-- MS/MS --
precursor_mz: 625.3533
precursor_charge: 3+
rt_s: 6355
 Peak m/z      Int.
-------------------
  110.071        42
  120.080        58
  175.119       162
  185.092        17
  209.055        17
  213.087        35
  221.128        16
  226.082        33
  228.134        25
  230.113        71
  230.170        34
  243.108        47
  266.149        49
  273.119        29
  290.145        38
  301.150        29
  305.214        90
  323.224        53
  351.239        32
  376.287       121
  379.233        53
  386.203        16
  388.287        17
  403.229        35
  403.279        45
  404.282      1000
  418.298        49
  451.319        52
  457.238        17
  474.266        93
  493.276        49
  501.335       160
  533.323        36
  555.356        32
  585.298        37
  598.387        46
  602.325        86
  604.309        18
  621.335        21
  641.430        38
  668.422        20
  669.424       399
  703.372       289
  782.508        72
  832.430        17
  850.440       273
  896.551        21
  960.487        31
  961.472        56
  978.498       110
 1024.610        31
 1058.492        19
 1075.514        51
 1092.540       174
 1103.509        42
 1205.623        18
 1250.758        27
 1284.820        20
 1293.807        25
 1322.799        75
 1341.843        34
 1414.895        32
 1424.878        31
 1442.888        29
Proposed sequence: [TMTpro]-VPPAINQFTQALDR 0.99
Monoisotopic mass: 1873.0382 Da
Precursor error: -0.1 ppm
Intensity explained: 82%
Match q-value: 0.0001
Stretches of unproven order: none
Peak annotations: 120.080 is Imm-F | 175.119 is y1 | 228.134 is int. IN | 230.113 is int. TQ | 243.108 is int. NQ | 266.149 is int. PPA | 273.119 is y2-NH3 | 290.145 is y2 | 301.150 is int. TQA | 305.214 is tag ion | 376.287 is a1 | 379.233 is int. PPAI | 386.203 is y3-NH3 | 403.229 is y3 | 404.282 is b1 | 457.238 is y4-NH3 | 474.266 is y4 | 493.276 is int. PPAIN | 501.335 is b2 | 585.298 is y5-NH3 | 598.387 is b3 | 602.325 is y5 | 621.335 is int. PPAINQ | 641.430 is a4 | 669.424 is b4 | 703.372 is y6 | 782.508 is b5 | 832.430 is y7-H2O | 850.440 is y7 | 896.551 is b6 | 960.487 is y8-H2O | 961.472 is y8-NH3 | 978.498 is y8 | 1024.610 is b7 | 1075.514 is y9-NH3 | 1092.540 is y9 | 1205.623 is y10

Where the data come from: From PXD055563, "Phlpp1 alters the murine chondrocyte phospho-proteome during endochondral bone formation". Source species: Mus musculus. Proteins were proteolysed with trypsin. Acquisition was done on Orbitrap Fusion Lumos.